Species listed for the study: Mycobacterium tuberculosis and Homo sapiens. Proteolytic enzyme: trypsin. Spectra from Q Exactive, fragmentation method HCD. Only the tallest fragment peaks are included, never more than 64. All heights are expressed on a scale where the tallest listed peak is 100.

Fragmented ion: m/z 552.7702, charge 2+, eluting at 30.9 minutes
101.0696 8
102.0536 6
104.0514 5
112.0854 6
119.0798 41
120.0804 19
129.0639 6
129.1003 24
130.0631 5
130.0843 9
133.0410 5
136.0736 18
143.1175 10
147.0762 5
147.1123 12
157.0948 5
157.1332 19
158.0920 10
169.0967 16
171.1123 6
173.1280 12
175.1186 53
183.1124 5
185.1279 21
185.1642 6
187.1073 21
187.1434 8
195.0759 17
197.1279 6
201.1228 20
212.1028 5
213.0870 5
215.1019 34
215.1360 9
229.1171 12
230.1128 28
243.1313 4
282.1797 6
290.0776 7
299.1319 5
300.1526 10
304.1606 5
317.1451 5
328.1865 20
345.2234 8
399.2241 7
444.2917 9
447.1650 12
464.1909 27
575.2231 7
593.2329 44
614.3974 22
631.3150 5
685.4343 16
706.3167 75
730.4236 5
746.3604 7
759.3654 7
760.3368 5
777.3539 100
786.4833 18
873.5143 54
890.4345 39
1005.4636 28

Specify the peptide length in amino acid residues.
The peptide is 9 residues long.

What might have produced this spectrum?
VDIALEC[Carbamidomethyl]ER
Confidence in the match: near certain

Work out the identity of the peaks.
| m/z | ion |
|---|---|
| 175.1186 | y1+ +R |
| 304.1606 | y2+ +E |
| 464.1909 | y3+ +C[Carbamidomethyl] |
| 593.2329 | y4+ +E |
| 706.3167 | y5+ +L |
| 777.3539 | y6+ +A |
| 890.4345 | y7+ +I |
| 1005.4636 | y8+ +D |
| 215.1019 | b2+ +VD |
| 328.1865 | b3+ +I |
| 399.2241 | b4+ +A |
| 158.0920 | y1-NH3+ |
| 447.1650 | y3-NH3+ |
| 575.2231 | y4-H2O+ |
| 187.1073 | a2+ |
| 157.1332 | internal IA-CO |
| 185.1279 | internal IA |
| 201.1228 | internal DI-CO |
| 229.1171 | internal DI |
| 243.1313 | internal LE |
| 290.0776 | internal EC[Carbamidomethyl] |
| 300.1526 | internal DIA |
| 102.0536 | imm E |
| 112.0854 | imm R-NH3 |
| 133.0410 | imm C(cam) |

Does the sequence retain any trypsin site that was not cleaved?
Missed cleavages: none.

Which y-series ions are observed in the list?
y1, y2, y3, y4, y5, y6, y7 and y8.

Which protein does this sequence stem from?
Pancreatic alpha-amylase (AMY2A, P04746, Homo sapiens), residues 37 to 45 (shared; other genes: 2).